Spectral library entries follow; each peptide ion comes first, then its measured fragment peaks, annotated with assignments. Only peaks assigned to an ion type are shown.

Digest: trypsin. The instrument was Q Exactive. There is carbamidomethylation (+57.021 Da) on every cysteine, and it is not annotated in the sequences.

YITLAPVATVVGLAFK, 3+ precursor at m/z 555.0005
169.096/4 <int(AP)>
169.132/30 <int(PV-CO)>
171.112/7 <int(VA)>
171.147/5 <int(VV-CO)>
173.127/24 <int(TV-CO)>
185.128/3 <int(LA)>
187.143/28 <int(IT-CO)>
197.127/26 <int(PV)>
199.142/3 <int(VV)>
201.122/7 <int(TV)>
215.138/38 <int(IT)>
242.148/22 <int(GLA)>
249.158/100 <a2>
268.163/24 <y5 2+>
270.179/13 <int(VGL)>
277.153/29 <b2>
286.174/18 <int(TLA)>
294.178/45 <y2>
339.198/4 <int(APVA)>
341.217/7 <int(VGLA)>
360.189/16 <b3-H2O>
365.216/30 <y3>
369.210/4 <int(PVAT)>
378.198/12 <b3>
473.274/5 <b4-H2O>
478.298/11 <y4>
491.282/5 <b4>
534.322/4 <a5>
535.321/68 <y5>
542.331/5 <y11-H2O 2+>
542.831/5 <y11-H2O 2+ M+1>
544.309/18 <b5-H2O>
562.321/29 <b5>
634.389/76 <y6>
733.452/25 <y7>
834.500/26 <y8>
887.529/12 <y9-H2O>
905.541/26 <y9>
986.591/5 <y10-H2O>
1083.640/5 <y11-H2O>
Confidence: confident, 99%

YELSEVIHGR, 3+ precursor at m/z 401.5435
158.092/6 <y1-NH3>
173.127/16 <int(LS-CO)>
175.118/31 <y1>
183.112/14 <int(LS-H2O)>
185.102/13 <y3 2+>
189.086/17 <int(SE-CO)>
195.086/6 <int(HG)>
199.070/12 <int(SE-H2O)>
201.123/24 <int(LS)>
211.105/2 <int(EV-H2O)>
215.138/43 <int(EL-CO)>
217.081/42 <int(SE)>
225.122/6 <int(EL-H2O)>
229.116/9 <int(EV)>
232.139/42 <y2>
241.644/8 <y4 2+>
243.132/8 <int(EL)>
251.149/7 <int(IH)>
265.117/91 <a2>
291.178/6 <y5 2+>
293.111/30 <b2>
312.153/24 <int(ELS-H2O)>
316.148/18 <int(SEV)>
330.164/8 <int(ELS)>
346.693/7 <y6-H2O 2+>
350.216/2 <int(VIH)>
352.170/16 <y3-NH3>
355.699/3 <y6 2+>
369.197/100 <y3>
399.215/17 <y7 2+>
406.195/2 <b3>
429.234/3 <int(LSEV)>
447.246/3 <y8-NH3 2+>
455.756/2 <y8 2+>
465.256/3 <y4-NH3>
482.280/95 <y4>
564.327/2 <y5-NH3>
581.349/59 <y5>
692.377/3 <y6-H2O>
710.388/34 <y6>
779.409/5 <y7-H2O>
780.399/6 <y7-NH3>
797.421/78 <y7>
Confidence: confident, 99%

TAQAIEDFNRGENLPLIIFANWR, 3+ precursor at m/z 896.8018
155.080/4 <b2-H2O>
158.090/5 <y1-NH3>
159.075/4 <int(GE-CO)>
159.090/10 <imm. W>
169.059/6 <int(GE-H2O)>
173.090/21 <b2>
175.117/31 <y1>
183.147/32 <int(LP-CO)>
185.127/8 <int(AI)>
186.086/28 <int(AN)>
187.070/5 <int(GE)>
199.179/5 <int(LI-CO)>
200.101/26 <int(AQ)>
200.138/6 <int(NL-CO)>
211.142/33 <int(LP)>
227.174/10 <int(LI)>
228.133/8 <int(NL)>
233.163/4 <int(IF-CO)>
261.156/5 <int(IF)>
271.138/5 <int(AQA)>
283.141/5 <b3-H2O>
301.149/40 <b3>
324.227/17 <int(LPL)>
354.172/6 <b4-H2O>
361.192/5 <y2>
372.185/48 <b4>
475.234/6 <y3>
485.268/9 <b5>
546.275/31 <y4>
693.344/43 <y5>
806.420/60 <y6>
919.509/39 <y7>
980.531/8 <y16 2+>
1032.604/14 <y8>
1038.027/21 <y17 2+>
1102.557/57 <y18 2+>
1129.640/100 <y9>
1146.546/9 <b10>
1159.092/28 <y19 2+>
1159.601/61 <y19 2+ M+1>
1194.629/32 <y20 2+>
1531.734/18 <a14>
1559.721/24 <b14>
Confidence: confident, 99%